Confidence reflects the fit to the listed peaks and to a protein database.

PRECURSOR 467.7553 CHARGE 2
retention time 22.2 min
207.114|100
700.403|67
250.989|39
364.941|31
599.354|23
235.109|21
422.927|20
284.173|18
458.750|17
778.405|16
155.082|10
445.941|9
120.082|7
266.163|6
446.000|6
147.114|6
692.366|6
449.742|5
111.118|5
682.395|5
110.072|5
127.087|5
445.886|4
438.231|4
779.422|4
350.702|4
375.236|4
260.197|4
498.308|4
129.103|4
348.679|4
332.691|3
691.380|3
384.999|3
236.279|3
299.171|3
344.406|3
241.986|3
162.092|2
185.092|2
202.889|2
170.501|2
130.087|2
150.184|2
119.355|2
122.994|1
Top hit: SFTTTIHK (very likely, 85%); something else (long shot, 15%)
Modifications: none | Calculated monoisotopic mass: 933.4920 Da | Precursor mass error: +4.3 ppm | Backbone bonds with an ion: 5 of 7
Peak labels:
imm. H	110.07
imm. F	120.08
y1-H2O+	129.10
y1-NH3+	130.09
y1+	147.11
a2+	207.11
b2+	235.11
y2-H2O+	266.16
y2+	284.17
y6++	350.70
precursor-H2O++	458.75
y4+	498.31
y5+	599.35
y6-H2O+	682.40
y6+	700.40

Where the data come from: Taxonomy: Homo sapiens. enzyme=trypsin. Peptides were fragmented with HCD.